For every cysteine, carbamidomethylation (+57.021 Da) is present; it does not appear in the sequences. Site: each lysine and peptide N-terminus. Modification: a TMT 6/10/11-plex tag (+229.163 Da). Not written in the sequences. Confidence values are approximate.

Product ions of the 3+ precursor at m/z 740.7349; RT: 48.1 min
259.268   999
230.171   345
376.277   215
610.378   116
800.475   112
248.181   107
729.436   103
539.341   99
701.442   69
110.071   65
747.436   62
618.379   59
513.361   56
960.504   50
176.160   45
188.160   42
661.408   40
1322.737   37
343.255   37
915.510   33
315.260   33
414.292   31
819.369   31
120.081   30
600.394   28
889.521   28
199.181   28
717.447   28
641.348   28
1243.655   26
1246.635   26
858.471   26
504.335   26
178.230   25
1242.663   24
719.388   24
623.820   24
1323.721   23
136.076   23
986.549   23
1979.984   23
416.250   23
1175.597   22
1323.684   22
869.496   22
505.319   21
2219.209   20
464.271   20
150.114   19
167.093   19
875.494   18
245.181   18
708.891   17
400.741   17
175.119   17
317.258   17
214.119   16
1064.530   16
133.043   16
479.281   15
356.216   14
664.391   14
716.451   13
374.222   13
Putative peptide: IAVSEACTNAVQHAYK
Assignment confidence: 99%
Modified residues: only the fixed ones | Elemental formula: C91[13C]8H160N24[15N]2O29S | Calculated mass: 2219.1774 Da | Error: +2.4 ppm | Explained intensity: 44% | Source protein: Serine-protein kinase RsbW (rsbW, P17904) | Taxon: Bacillus subtilis | Residues the ladder does not order: T8-N9
What each peak is: intact tag (230.171) | y(1)+ (376.277) | y(3)+ (610.378) | b(6)+ (800.475) | b(5)+ (729.436) | y(2)+ (539.341) | a(5)+ (701.442) | imm H (110.071) | y(4)+ (747.436) | b(3)+ (513.361) | b(7)+ (960.504) | b(1)+ (343.255) | a(1)+ (315.260) | b(2)+ (414.292) | b(4)+ (600.394) | y(9)-NH3+ (1243.655) | b(10)+ (1246.635) | y(5)-NH3+ (858.471) | imm Y (136.076) | b(9)+ (1175.597) | y(5)+ (875.494) | imm C(cam) (133.043) | y(4)++ (374.222)

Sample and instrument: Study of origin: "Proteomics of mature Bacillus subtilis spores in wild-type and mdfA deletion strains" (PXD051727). This sample is of Bacillus subtilis PY79 origin. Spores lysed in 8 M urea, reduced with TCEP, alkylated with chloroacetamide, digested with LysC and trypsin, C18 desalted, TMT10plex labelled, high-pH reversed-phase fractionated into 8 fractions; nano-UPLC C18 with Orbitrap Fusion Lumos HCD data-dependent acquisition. Conditions of this sample: strain: PY79; material: mature spores; extract: high pH reversed-phase peptide fraction; fraction: 4. Protease: trypsin.